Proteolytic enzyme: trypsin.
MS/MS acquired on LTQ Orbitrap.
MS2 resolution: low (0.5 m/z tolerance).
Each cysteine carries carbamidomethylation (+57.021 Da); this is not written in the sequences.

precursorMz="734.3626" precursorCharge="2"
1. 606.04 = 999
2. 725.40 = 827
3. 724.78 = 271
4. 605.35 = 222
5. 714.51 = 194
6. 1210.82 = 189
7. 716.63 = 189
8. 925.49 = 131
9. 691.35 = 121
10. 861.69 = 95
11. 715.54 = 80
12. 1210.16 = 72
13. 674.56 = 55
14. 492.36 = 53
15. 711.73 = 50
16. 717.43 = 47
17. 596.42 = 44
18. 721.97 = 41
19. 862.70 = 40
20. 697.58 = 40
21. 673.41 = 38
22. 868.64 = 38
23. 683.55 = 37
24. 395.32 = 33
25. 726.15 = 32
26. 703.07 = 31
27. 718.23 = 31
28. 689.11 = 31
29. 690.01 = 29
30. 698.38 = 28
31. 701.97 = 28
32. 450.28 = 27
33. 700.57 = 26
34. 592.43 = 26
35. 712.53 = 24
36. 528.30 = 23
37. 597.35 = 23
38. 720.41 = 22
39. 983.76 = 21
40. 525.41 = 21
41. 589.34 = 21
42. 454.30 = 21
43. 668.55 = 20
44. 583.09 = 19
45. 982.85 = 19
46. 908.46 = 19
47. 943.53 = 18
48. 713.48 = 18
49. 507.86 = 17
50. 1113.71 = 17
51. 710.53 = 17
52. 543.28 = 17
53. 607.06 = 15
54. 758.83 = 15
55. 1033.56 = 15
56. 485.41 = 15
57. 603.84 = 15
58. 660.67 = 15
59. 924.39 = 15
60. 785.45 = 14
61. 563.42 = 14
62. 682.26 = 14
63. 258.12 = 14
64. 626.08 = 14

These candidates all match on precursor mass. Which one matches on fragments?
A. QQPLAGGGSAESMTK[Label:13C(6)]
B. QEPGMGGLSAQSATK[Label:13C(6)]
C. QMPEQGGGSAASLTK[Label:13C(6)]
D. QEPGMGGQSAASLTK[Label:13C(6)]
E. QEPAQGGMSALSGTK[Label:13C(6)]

D, QEPGMGGQSAASLTK[Label:13C(6)]. Matched b and y fragment ions: 1 for A, 9 for B, 7 for C, 14 for D and 5 for E.

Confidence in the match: 99%
Fragment matches: {"b4-NH3": 395.32, "y4": 454.30, "y6": 596.42, "y6 isotope": 597.35, "y13++": 606.04, "y7": 683.55, "parent-H2O++": 725.40, "y9": 868.64, "y10 or b10-H2O": 925.49, "y13": 1210.82}